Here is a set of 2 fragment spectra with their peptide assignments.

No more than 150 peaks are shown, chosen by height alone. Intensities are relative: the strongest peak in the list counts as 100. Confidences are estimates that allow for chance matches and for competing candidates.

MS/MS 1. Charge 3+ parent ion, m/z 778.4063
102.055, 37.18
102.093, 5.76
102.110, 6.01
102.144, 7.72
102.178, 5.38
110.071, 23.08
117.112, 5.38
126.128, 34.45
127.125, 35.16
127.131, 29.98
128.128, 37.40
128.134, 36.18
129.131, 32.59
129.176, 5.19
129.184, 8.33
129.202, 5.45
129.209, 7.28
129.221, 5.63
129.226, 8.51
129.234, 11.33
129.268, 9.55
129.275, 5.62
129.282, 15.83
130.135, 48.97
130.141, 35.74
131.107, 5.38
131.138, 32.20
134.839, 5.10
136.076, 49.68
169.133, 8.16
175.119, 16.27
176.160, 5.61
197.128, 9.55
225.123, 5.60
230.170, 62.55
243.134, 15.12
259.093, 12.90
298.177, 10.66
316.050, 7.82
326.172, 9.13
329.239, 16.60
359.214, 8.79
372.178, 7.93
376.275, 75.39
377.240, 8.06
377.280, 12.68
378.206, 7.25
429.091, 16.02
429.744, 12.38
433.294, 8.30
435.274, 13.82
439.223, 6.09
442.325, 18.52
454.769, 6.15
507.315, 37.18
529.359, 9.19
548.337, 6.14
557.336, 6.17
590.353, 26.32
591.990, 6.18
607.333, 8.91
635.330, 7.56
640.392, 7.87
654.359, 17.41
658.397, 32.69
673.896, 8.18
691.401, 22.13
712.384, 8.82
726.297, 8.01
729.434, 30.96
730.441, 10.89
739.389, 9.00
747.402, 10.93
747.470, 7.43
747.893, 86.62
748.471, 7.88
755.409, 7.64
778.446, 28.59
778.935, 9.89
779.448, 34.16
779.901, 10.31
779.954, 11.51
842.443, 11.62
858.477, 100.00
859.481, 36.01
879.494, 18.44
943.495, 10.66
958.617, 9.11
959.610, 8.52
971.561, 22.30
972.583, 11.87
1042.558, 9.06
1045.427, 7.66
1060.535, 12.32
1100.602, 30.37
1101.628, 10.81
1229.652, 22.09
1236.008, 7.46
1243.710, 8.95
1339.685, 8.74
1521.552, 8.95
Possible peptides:
  (tmt)-VISEAELEEYTSTM(ox)EK(tmt): 90%
Modified residues: a TMT 6/10/11-plex tag on the N-terminus, oxidation on M14 and a TMT 6/10/11-plex tag on K16
Formula: C95[13C]8H167N19[15N]2O37S
Intensity explained: 52%
Taxon: Rattus norvegicus
Matched peaks: 858.477 [b6] | 376.275 [y1] | 230.170 [tag ion] | 136.076 [imm. Y] | 130.135 [reporter ion] | 128.128 [reporter ion] | 102.055 [imm. E] | 128.134 [reporter ion] | 859.481 [b6 isotope] | 130.141 [reporter ion] | 127.125 [reporter ion] | 126.128 [reporter ion] | 658.397 [b4] | 129.131 [reporter ion] | 131.138 [reporter ion] | 729.434 [b5] | 1100.602 [b8] | 127.131 [reporter ion] | 971.561 [b7] | 1229.652 [b9] | 442.325 [b2] | 329.239 [b1] | 377.280 [y1 isotope] | 730.441 [b5 isotope] | 529.359 [b3] | 372.178 [ELE internal] | 640.392 [b4-18] | 635.330 [y3-17]

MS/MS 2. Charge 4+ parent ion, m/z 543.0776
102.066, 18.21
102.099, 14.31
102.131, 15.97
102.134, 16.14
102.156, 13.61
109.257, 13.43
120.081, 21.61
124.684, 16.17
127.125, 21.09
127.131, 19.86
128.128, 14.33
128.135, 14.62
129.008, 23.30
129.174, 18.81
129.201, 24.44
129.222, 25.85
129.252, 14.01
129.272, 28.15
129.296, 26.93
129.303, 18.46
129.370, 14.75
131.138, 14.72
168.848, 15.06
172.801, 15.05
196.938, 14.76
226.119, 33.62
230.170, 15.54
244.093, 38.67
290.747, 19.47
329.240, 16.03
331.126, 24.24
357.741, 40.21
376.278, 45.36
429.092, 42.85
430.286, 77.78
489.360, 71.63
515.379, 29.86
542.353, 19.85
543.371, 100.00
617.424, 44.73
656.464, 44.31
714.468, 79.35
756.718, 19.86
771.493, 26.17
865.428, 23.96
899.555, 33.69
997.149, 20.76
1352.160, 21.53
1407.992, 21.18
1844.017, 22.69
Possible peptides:
  (tmt)-VTILN(deam)GASQDLIPQLK(tmt): 85%
Modified residues: a TMT 6/10/11-plex tag on the N-terminus, deamidation on N5 and a TMT 6/10/11-plex tag on K16
Formula: C92[13C]8H171N21[15N]2O29
Intensity explained: 51%
Taxon: Rattus norvegicus
Matched peaks: 714.468 [y4] | 430.286 [b2] | 489.360 [y2] | 376.278 [y1] | 617.424 [y3] | 656.464 [b4] | 357.741 [y4^2+] | 244.093 [QD internal] | 899.555 [b7] | 226.119 [PQ internal] | 515.379 [a3] | 771.493 [b5] | 331.126 [SQD internal] | 127.125 [reporter ion] | 127.131 [reporter ion] | 329.240 [b1] | 230.170 [tag ion] | 131.138 [reporter ion] | 128.135 [reporter ion] | 128.128 [reporter ion]

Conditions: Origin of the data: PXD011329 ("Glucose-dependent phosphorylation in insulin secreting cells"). Sample organism: Rattus norvegicus. The study asks how glucose stimulation changes protein phosphorylation and kinase activity over time in insulin-secreting rat beta-cells. INS-1E cells were exposed to high glucose (16.7 mM) or kept at low glucose (2.5 mM) for 5, 30 and 60 min. Samples were TMT10plex-multiplexed, so each run holds several conditions, and both phospho-enriched and non-enriched fractions were analysed. RIPA lysis, TCEP reduction, iodoacetamide alkylation, methanol/chloroform precipitation, trypsin/LysC digestion, TMT10plex labelling and pooling, TiO2 phosphopeptide enrichment; nano RP-LC MS/MS on an LTQ Orbitrap Elite with C18 PepMap columns. Digestion protease: trypsin. Mass spectrometer used: LTQ Orbitrap Elite.